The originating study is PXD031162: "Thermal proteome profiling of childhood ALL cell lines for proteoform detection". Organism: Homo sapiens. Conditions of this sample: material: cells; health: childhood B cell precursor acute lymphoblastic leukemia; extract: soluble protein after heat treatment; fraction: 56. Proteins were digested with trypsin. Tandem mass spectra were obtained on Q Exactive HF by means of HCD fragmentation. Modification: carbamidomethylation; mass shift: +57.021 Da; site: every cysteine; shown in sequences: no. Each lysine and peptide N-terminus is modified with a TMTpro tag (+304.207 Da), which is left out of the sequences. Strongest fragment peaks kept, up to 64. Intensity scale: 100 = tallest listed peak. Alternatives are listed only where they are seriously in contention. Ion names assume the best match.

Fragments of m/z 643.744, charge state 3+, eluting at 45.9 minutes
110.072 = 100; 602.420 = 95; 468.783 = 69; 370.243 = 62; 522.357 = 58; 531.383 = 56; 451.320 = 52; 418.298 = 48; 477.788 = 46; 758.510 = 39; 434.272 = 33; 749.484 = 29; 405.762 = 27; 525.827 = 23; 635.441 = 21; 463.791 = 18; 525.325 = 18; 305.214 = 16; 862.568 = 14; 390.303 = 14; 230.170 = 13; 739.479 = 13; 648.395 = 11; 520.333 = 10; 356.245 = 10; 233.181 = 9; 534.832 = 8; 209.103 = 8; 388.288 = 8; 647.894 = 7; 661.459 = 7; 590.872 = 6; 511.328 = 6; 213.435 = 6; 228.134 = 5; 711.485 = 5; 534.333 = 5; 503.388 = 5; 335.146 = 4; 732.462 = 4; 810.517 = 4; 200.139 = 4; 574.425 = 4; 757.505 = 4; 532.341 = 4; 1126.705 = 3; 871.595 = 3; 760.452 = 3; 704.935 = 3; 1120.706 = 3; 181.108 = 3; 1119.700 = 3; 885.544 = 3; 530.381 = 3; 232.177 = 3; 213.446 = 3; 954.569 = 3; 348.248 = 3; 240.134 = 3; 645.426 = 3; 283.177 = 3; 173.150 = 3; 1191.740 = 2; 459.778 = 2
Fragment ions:
- y1 +K, 451.320
- y2 +A, 522.357
- y3 +L, 635.441
- y4 +N, 749.484
- y5 +L, 862.568
- y8 +GSL, 1119.700
- b1 +L, 418.298
- b2 +I, 531.383
- b3 +A, 602.420
- b4 +H, 739.479
- b4^2, 370.243
- b5 +A, 810.517
- b5^2, 405.762
- b6^2 +G, 434.272
- b7 +S, 954.569
- b7^2, 477.788
- b8^2 +L, 534.333
- b9^2 +L, 590.872
- b10^2 +N, 647.894
- y4-NH3, 732.462
- b7-H2O^2, 468.783
- b8-H2O^2, 525.325
- a1, 390.303
- a2, 503.388
- a3, 574.425
- a4, 711.485
- int. AH-CO, 181.108
- int. LN-CO, 200.139
- int. AH, 209.103
- int. LN, 228.134
- immonium H, 110.072
- intact tag, 305.214
- b8-H2O^2 13C, 525.827
- b10^2 13C, 648.395
- y8 13C, 1120.706
Possible identities:
* LIAHAGSLLNLAK (secure)
Mods: only the fixed ones; Molecular formula: C76[13C]14H155N19[15N]4O22; Monoisotopic mass: 1928.2068 Da; Backbone bonds with an ion: 12 of 12; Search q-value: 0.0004; Protein: Nucleolar protein 58 (NOP58, Q9Y2X3); Species: Homo sapiens; Measured neutral mass: 1928.210 Da